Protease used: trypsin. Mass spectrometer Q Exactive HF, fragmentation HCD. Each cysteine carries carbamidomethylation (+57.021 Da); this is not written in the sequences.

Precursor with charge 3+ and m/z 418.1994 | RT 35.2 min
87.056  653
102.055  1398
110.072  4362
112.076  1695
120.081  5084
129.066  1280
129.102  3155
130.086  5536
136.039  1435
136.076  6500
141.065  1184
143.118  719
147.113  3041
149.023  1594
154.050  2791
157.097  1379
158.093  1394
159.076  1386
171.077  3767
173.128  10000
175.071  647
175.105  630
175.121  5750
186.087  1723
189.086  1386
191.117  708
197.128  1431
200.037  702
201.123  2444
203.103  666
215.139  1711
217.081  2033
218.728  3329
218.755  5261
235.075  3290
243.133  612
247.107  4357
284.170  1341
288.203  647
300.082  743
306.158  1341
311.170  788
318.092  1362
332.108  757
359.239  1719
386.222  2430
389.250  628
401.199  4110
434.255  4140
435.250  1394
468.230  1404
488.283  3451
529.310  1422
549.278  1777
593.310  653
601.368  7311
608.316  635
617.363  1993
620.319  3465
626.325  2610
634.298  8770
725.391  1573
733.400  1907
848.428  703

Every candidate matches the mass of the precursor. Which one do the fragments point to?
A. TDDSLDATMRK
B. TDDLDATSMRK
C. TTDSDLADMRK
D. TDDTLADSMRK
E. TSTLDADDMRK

TTDSDLADMRK, candidate C.

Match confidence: 99%
Explained peaks:
- y1+ +K, 147.113
- y3+ +MR, 434.255
- y4+ +D, 549.278
- y5+ +A, 620.319
- y6+ +L, 733.400
- y7+ +D, 848.428
- y8++ +S, 468.230
- b2+ +TT, 203.103
- y1-H2O+, 129.102
- y1-NH3+, 130.086
- a2+, 175.105